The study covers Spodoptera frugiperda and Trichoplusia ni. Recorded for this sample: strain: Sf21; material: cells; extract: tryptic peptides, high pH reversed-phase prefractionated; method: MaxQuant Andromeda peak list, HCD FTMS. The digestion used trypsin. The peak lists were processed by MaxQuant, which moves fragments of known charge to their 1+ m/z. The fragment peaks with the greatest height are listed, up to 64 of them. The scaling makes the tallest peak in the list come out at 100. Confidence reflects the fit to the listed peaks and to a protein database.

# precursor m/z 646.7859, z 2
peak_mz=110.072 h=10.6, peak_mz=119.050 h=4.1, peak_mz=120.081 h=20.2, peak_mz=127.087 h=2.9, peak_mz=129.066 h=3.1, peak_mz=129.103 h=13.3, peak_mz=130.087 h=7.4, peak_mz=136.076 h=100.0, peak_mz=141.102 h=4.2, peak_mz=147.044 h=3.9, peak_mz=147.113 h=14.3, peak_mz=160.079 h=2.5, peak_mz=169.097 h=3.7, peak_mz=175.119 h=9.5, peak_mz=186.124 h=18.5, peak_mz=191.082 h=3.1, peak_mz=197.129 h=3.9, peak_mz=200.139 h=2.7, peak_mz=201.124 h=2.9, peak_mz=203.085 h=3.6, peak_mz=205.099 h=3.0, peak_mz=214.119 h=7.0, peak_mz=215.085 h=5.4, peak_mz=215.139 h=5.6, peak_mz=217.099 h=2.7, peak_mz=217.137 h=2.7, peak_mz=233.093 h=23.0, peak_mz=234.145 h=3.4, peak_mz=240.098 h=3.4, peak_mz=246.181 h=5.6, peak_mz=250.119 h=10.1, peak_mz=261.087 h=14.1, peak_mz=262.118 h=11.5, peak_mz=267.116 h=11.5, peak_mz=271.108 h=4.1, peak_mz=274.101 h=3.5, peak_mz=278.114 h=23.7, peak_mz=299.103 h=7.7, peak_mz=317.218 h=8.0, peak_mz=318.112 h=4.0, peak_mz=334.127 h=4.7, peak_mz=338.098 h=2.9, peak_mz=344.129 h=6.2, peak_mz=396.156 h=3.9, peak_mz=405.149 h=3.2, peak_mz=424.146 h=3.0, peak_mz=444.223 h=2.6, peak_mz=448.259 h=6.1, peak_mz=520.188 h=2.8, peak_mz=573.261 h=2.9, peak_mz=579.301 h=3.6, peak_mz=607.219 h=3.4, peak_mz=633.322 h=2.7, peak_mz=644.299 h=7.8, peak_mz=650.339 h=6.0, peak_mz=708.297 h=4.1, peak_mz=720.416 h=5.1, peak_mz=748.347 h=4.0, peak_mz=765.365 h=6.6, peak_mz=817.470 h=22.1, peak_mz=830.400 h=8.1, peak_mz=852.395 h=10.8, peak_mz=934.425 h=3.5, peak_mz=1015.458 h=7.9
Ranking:
1. YNYSDAMMAVK (99%)
Formula: C56H85N13O18S2; Precursor mass error: -0.3 ppm; Share of listed intensity explained: 47%; Bond coverage: 9 of 10; Residues the ladder does not order: Y1-N2
Annotation:
ion	m/z
y_1-H2O	129.103
y_1-NH3	130.087
imm(Y)	136.076
y_1	147.113
internal AM	203.085
y_2	246.181
a_2	250.119
b_2-NH3	261.087
b_2	278.114
y_3	317.218
internal DAM	318.112
internal AMM	334.127
y_4	448.259
y_5	579.301
y_6	650.339
y_7	765.365
y_8	852.395
y_9	1015.458